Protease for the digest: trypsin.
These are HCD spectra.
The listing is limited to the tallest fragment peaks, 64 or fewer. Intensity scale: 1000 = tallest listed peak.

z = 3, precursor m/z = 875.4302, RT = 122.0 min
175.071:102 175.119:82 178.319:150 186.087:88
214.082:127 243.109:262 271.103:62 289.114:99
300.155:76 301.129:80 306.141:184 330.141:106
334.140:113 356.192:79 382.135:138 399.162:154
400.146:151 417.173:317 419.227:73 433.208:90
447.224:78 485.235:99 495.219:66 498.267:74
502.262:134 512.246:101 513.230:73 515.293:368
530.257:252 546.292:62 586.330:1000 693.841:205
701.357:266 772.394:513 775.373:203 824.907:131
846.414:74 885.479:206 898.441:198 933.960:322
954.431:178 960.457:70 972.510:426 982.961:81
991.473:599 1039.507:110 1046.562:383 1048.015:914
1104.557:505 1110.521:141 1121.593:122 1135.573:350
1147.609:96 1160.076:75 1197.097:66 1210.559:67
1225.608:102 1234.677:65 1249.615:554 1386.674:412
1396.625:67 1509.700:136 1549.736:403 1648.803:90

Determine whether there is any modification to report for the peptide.
No, none.

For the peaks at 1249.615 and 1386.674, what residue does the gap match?
Spacing 137.059 -> histidine (H), residue mass 137.059.

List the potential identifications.
SSGGQILDAFVYHNYSIADAPGSVR
Estimated confidence: 0.99
Other contenders: none in contention

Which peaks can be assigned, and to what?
{"b2": 175.071, "y1": 175.119, "GQ internal": 186.087, "b3-H2O": 214.082, "GGQ internal": 243.109, "b4-H2O": 271.103, "b4": 289.114, "LDA internal": 300.155, "YH internal": 301.129, "SGGQ internal": 330.141, "DAF internal": 334.140, "GGQI internal": 356.192, "b5-H2O": 399.162, "b5-NH3": 400.146, "b5": 417.173, "DAFV internal": 433.208, "LDAF internal": 447.224, "y5-NH3": 498.267, "a6": 502.262, "b6-H2O": 512.246, "b6-NH3": 513.230, "y5": 515.293, "b6": 530.257, "y6": 586.330, "y13++": 693.841, "y7": 701.357, "y8": 772.394, "y14++": 775.373, "y15++": 824.907, "y24+++": 846.414, "y9": 885.479, "y16++": 898.441, "y17++": 933.960, "y10": 972.510, "y18-NH3++": 982.961, "y18++": 991.473, "y19-NH3++": 1039.507, "y19++": 1048.015, "y20++": 1104.557, "y11": 1135.573, "y21-NH3++": 1160.076, "y22++": 1197.097, "y12": 1249.615, "y13": 1386.674, "y14": 1549.736, "y15": 1648.803}